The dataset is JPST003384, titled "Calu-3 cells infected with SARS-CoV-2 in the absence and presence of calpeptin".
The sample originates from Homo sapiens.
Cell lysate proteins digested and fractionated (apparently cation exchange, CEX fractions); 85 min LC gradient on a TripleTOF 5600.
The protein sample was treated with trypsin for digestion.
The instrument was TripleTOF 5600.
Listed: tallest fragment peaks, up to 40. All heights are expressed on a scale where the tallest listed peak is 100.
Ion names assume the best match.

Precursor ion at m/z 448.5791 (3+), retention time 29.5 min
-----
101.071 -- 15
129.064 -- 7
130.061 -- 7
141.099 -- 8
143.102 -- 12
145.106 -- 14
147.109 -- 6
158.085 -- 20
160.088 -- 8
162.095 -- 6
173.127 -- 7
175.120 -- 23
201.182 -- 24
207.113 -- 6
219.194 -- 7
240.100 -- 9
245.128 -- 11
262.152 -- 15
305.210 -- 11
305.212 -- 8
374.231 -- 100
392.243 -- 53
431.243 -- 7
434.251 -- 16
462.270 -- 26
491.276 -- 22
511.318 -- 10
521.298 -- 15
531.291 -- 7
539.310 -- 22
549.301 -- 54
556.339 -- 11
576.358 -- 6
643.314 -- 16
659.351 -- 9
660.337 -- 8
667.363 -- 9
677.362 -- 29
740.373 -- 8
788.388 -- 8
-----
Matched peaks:
- immonium Q, 101.071
- y1+, 175.120
- y2-NH3+, 245.128
- y2+, 262.152
- cleaved tag, 305.212
- b1+, 392.243
- y4+, 462.270
- a2+, 511.318
- b2-H2O+, 521.298
- y5-H2O+, 531.291
- b2+, 539.310
- y5+, 549.301
- y6-H2O+, 659.351
- y6-NH3+, 660.337
- b3+, 667.363
- y6+, 677.362
- y7-NH3+, 788.388
What it could be:
  (itraq8)-SFQQSSLSR (0.99)
PTMs: an iTRAQ 8-plex tag on the N-terminus
Calculated monoisotopic mass: 1342.7148 Da
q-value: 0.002
Protein match: Matrin-3 (MATR3, P43243)